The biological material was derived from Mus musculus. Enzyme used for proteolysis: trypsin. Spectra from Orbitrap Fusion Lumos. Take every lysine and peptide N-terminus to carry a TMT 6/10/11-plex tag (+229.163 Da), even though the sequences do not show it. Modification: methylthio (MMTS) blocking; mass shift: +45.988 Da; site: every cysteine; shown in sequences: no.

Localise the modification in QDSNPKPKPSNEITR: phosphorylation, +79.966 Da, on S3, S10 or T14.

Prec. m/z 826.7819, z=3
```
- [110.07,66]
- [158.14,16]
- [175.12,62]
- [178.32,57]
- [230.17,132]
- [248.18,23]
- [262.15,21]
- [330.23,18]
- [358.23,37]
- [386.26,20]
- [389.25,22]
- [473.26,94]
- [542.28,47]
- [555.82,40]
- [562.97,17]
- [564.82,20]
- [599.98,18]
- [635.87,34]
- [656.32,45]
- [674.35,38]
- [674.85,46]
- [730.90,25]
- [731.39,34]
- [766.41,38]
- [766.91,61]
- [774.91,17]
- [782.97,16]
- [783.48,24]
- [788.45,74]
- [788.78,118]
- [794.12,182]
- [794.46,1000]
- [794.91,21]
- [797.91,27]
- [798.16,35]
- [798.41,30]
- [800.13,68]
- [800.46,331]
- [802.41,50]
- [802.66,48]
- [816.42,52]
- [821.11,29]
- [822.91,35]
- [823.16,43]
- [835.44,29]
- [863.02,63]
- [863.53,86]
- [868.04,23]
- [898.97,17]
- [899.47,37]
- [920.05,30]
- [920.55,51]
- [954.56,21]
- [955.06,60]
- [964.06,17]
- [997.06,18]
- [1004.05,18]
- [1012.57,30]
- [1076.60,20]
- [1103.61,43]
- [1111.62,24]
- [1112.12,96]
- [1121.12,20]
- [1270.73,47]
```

Evidence: y7 at 816.42, y11^2+ at 863.02 and y9 at 1270.73. Fits S3. Does not fit S10. A modification at S3 accounts for y7 at 816.42, y11^2+ at 863.02 and y9 at 1270.73, whereas one at T14 does not. Assigned site S3: QDS[Phospho]NPKPKPSNEITR.

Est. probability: 99%
Fragment matches:
parent-98^3+	794.12
cleaved tag	230.17
b2	473.26
y11^2+ M+1	863.53
y11^2+	863.02
y1	175.12
y7	816.42
y12^2+ M+1	920.55
b3-98	542.28
y9	1270.73
b4-98	656.32
b6-98^2+	555.82
b1	358.23
y9^2+	635.87
y7-18	798.41
y12^2+	920.05
parent-17^3+	821.11
b8-98^2+ M+1	783.48
y3	389.25
y13-98^2+	954.56
a1	330.23
b8-98^2+	782.97